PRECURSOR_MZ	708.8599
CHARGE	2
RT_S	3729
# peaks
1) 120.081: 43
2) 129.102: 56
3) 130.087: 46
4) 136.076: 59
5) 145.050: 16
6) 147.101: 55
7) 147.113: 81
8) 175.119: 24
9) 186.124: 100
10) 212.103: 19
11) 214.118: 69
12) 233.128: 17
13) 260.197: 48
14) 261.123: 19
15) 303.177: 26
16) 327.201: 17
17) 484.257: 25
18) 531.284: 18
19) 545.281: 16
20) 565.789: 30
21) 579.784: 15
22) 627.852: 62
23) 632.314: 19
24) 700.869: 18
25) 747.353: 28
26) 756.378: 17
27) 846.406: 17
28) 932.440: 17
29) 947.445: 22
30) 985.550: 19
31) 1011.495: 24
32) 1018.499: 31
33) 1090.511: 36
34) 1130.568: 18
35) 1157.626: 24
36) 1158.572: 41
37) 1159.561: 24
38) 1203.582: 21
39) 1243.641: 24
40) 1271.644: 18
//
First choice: NVLSANATDLDAGR [99%]
PTMs: none
Molecular formula: C57H97N19O23
Explained intensity: 28%
Backbone bonds with an ion: 7 of 13
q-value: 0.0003
Source protein: Uncharacterized protein (CHLRE_14g613600v5, A0A2K3CXG4)
Position in protein: 112-125
Taxon: Chlamydomonas reinhardtii
Order not fixed by the main ion series: N1-V2, S4-A5, N6-A7, T8-D9, L10-D11, A12-G13
Explained peaks: 175.119 y1+ +R; 303.177 y3+ +AG; 531.284 y5+ +LD; 747.353 y7+ +TD; 932.440 y9+ +NA; 1090.511 y11+ +SA; 1203.582 y12+ +L; 214.118 b2+ +NV; 327.201 b3+ +L; 186.124 a2+

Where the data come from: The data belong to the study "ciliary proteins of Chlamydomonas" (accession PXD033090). The analysed material came from Chlamydomonas reinhardtii. The sample: strain: 21gr (CC-1690, mt+); genotype: wild type; material: cilia. The peptides result from digestion with trypsin. Instrument and fragmentation method: Q Exactive HF, HCD.